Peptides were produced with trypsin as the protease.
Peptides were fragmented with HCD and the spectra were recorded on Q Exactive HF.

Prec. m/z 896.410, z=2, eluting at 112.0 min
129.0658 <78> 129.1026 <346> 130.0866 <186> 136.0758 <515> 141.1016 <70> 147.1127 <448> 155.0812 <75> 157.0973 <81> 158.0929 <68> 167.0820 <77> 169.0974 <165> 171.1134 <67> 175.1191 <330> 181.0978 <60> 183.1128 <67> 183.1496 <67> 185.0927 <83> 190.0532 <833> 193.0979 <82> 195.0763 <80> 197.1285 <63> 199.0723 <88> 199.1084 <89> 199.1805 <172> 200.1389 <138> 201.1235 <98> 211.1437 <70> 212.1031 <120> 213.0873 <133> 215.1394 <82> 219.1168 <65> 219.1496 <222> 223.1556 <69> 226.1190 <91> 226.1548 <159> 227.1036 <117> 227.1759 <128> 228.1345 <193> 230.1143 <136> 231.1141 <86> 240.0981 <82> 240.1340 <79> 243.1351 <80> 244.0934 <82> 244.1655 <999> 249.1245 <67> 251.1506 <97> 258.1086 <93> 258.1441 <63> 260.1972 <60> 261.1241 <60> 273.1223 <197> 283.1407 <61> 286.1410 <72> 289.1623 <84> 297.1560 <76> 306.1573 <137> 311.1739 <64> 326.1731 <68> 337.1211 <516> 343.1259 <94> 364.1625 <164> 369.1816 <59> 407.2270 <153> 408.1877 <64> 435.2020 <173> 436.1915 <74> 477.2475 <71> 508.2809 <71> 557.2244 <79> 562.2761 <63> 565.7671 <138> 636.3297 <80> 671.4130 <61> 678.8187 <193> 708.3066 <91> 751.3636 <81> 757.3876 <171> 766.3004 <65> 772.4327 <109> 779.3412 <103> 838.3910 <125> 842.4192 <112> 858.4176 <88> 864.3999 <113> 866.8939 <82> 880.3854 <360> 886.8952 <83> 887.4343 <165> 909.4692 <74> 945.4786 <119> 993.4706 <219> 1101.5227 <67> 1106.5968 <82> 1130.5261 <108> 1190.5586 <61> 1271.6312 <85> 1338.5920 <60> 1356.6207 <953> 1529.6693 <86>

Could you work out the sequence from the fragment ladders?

A neutral mass of 1790.805 Da follows from the precursor at m/z 896.410 with charge 2+.

In the y series, reading runs from the C-terminus and begins at water plus a proton (19.018):
y1 175.1191: +156.1013 = R
y2 306.1573: +131.0382 = M
y3 435.2020: +129.0447 = E
y(n) 708.3066: +273.1046 = a gap consistent with C(+57.02) + L/I, or S + W
y(n) 779.3412: +71.0346 = A
y(n) 880.3854: +101.0442 = T
y(n) 993.4706: +113.0852 = L/I
y(n) 1130.5261: +137.0555 = H
y(n) 1356.6207: +226.0946 = a gap consistent with E + P
Final y -> MH+: 435.19 = an unassigned stretch

b series read N-terminus first; origin at a proton (1.007):
b1 190.0532: +189.0459 = M(+15.99) with the terminal +42.01
b2 337.1211: +147.0679 = F
b3 436.1915: +99.0704 = V

Partial sequence: [+42.0106]-M[+15.9949]FV{226.0946}HLTA{273.1046}EMR. Mass does not tell L from I, so L stands for either.

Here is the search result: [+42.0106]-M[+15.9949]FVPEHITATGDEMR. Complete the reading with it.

PE weighs 226.095, for the gap of 226.0946.
TGD weighs 273.096, for the gap of 273.1046.
The whole peptide comes to 1790.797 Da, against 1790.805 measured.

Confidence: 0.99
Explained peaks: 175.1191 = y_1 | 306.1573 = y_2 | 435.2020 = y_3 | 708.3066 = y_6 | 779.3412 = y_7 | 880.3854 = y_8 | 993.4706 = y_9 | 1130.5261 = y_10 | 565.7671 = y_10^2 | 1356.6207 = y_12 | 678.8187 = y_12^2 | 190.0532 = b_1 | 337.1211 = b_2 | 436.1915 = b_3 | 158.0929 = y_1-17 | 273.1223 = b_2-64 | 212.1031 = internal ATG-18 | 230.1143 = internal ATG | 326.1731 = internal VPE | 364.1625 = internal PEH | 477.2475 = internal PEHI